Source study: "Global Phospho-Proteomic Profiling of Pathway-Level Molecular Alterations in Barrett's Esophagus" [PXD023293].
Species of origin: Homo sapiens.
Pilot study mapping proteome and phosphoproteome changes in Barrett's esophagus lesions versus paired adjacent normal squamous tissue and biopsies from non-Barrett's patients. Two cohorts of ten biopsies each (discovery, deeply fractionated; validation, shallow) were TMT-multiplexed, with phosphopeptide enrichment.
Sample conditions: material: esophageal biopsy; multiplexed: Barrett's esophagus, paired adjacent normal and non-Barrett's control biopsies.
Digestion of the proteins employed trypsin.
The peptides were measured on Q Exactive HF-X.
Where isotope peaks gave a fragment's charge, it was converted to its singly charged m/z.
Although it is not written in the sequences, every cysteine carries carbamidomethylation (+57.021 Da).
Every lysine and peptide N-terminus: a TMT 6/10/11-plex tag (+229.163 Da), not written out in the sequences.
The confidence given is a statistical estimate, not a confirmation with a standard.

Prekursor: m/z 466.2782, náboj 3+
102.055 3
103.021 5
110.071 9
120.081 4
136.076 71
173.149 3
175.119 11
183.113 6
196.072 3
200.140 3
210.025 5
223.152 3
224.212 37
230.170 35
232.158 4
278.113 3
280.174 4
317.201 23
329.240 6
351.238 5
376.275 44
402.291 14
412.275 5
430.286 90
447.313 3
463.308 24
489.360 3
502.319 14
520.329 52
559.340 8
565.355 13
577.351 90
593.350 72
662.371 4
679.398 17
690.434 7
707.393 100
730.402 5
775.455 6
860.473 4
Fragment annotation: 376.275 [y1], 463.308 [y2], 232.158 [y2++], 520.329 [y3], 577.351 [y4], 690.434 [y5], 317.201 [b1], 430.286 [b2], 593.350 [b3], 707.393 [b4], 223.152 [y2-H2O++], 502.319 [y3-H2O], 559.340 [y4-H2O], 280.174 [y4-H2O++], 412.275 [b2-H2O], 860.473 [b6-NH3], 402.291 [a2], 565.355 [a3], 679.398 [a4], 278.113 [internal YN], 136.076 [imm. Y], 230.170 [whole tag]
Top candidate: SLYNLGGSK - very high
PTMs: only the fixed ones; Calculated mass: 1395.8128 Da; Intensity explained: 85%; Backbone bonds with an ion: 8 of 8; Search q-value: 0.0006; Protein match: Keratin, type II cytoskeletal 5 (KRT5, P13647); Protein's organism: Homo sapiens; Measured neutral mass: 1395.813 Da